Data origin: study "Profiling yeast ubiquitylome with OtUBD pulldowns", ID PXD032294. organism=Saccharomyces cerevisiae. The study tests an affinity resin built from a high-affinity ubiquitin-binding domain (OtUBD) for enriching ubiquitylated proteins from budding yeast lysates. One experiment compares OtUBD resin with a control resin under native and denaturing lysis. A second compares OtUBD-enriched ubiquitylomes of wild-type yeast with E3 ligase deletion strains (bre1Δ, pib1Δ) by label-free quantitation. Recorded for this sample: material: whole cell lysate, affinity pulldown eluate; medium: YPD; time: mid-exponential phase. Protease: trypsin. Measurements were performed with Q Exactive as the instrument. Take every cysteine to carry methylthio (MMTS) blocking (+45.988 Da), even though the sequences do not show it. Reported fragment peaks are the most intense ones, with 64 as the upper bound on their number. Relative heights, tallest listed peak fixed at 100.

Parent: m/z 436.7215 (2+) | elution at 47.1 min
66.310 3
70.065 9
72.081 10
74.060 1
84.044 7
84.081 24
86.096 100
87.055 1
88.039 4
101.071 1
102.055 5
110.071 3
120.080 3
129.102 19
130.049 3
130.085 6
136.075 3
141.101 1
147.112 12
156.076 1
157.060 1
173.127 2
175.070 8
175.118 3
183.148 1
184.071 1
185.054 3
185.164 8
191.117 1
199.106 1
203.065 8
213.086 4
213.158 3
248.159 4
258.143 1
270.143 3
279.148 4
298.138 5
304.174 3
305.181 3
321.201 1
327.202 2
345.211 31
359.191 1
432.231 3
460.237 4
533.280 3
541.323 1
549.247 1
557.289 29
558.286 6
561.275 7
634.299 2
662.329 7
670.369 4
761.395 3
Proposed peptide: DSLPDPTK
Probability correct: 99%
Modifications: none; Precursor mass error: -0.3 ppm; Explained intensity: 73%; Bond coverage: 6 of 7; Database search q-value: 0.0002; Source protein: L-2-aminoadipate reductase (LYS2, P07702); Organism: Saccharomyces cerevisiae; Measured neutral mass: 871.428 Da; Stretches of unproven order: D1-S2
Peak labels: 147.112 is y1, 248.159 is y2, 345.211 is y3, 460.237 is y4, 557.289 is y5, 279.148 is y5 2+, 670.369 is y6, 203.065 is b2, 129.102 is y1-H2O, 130.085 is y1-NH3, 327.202 is y3-H2O, 270.143 is y5-H2O 2+, 185.054 is b2-H2O, 298.138 is b3-H2O, 88.039 is a1, 175.070 is a2, 199.106 is int. PT, 213.086 is int. PD, 70.065 is imm P, 74.060 is imm T, 84.081 is imm K-NH3, 86.096 is imm L/I